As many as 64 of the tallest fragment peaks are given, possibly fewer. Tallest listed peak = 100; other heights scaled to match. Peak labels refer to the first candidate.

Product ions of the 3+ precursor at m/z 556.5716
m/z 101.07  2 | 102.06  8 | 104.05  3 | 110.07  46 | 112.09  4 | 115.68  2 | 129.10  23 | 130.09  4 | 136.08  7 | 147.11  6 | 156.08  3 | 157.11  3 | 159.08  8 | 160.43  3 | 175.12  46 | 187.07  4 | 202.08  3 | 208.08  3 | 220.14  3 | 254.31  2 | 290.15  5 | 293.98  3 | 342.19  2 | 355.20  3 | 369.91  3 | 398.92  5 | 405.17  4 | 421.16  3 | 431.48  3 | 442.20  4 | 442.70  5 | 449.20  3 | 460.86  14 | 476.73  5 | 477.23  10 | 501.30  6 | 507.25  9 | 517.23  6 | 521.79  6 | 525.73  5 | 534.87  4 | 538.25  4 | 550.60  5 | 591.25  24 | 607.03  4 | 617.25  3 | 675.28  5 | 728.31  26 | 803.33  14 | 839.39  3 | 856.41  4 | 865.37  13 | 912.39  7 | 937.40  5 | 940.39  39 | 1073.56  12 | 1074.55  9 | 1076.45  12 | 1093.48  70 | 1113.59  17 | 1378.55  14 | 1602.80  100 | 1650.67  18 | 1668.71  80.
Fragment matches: y1 +R 175.12, y2 +D 290.15, y3 +D 405.17, y4 +W 591.25, y5 +H 728.31, y6 +H 865.37, b5 675.28, b6 +Q 803.33, b7 +H 940.39, b10 +HWD 1378.55, y1-H2O 157.11, y9-H2O^2+ 617.25, immonium Q 101.07, immonium E 102.06, immonium M 104.05, immonium H 110.07, immonium R-NH3 112.09
Rank 1: RMEEEQHHWDDR - 99%
Elemental formula: C68H98N24O24S | Precursor mass error: +1.4 ppm | Cleavages seen: 7 of 11 | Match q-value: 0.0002 | Precursor neutral mass: 1666.693 Da

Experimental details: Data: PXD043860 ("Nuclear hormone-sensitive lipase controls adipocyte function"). Source organism: Homo sapiens. The digestion used trypsin. The instrument used was Q Exactive. The software merged each recognised isotope cluster into one peak at charge 1.